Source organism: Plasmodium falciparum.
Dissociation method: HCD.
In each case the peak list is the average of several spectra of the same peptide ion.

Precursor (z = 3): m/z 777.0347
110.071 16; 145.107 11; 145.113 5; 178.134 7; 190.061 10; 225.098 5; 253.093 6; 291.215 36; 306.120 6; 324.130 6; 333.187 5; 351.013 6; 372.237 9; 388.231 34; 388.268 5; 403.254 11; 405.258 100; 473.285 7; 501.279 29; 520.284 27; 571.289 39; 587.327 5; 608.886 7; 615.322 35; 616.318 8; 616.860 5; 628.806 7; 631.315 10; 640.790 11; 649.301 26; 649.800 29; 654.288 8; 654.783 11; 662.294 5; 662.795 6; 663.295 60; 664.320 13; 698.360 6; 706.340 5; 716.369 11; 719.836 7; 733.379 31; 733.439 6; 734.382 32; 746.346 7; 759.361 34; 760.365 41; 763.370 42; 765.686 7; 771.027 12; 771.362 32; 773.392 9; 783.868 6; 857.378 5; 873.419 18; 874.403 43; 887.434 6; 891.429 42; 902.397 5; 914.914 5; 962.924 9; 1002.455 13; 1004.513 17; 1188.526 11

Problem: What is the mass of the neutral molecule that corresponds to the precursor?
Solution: 2328.082 Da [(m/z − 1.00728) × 3].

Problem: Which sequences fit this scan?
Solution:
1. (itraq4)-LNENTGNDADHIQNEDNK(itraq4) [very strong, 99%]

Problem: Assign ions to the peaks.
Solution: 110.071 -> imm H | 145.107 -> whole tag | 225.098 -> int(DH-CO) | 253.093 -> int(DH) | 291.215 -> y1 | 324.130 -> int(ADH) | 372.237 -> b2 | 388.231 -> y2-NH3 | 405.258 -> y2 | 473.285 -> a3 | 501.279 -> b3 | 520.284 -> y3 | 571.289 -> y8++ | 587.327 -> a4 | 615.322 -> b4 | 616.318 -> b4 M+1 | 628.806 -> y9++ | 631.315 -> y4-H2O | 654.288 -> b11-H2O++ | 654.783 -> b11-NH3++ | 663.295 -> b11++ | 664.320 -> y10++ | 698.360 -> b5-H2O | 716.369 -> b5 | 719.836 -> b12++ | 746.346 -> y5-NH3 | 763.370 -> y5 | 771.027 -> prec-H2O+++ | 771.362 -> prec-NH3+++ | 773.392 -> b6 | 783.868 -> b13++ | 873.419 -> y6-H2O | 874.403 -> y6-NH3 | 887.434 -> b7 | 891.429 -> y6 | 914.914 -> y15++ | 962.924 -> b16++ | 1002.455 -> b8 | 1004.513 -> y7 | 1188.526 -> b10

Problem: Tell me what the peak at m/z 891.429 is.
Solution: The ion observed at m/z 891.429 is y6. It represents the last 6 residues (QNEDNK), charge 1+.

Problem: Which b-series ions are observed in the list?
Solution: b2, b3, b4, b5, b6, b7, b8, b10, b11, b12, b13 and b16.

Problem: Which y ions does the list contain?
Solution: y1, y2, y3, y5, y6, y7, y8, y9, y10 and y15.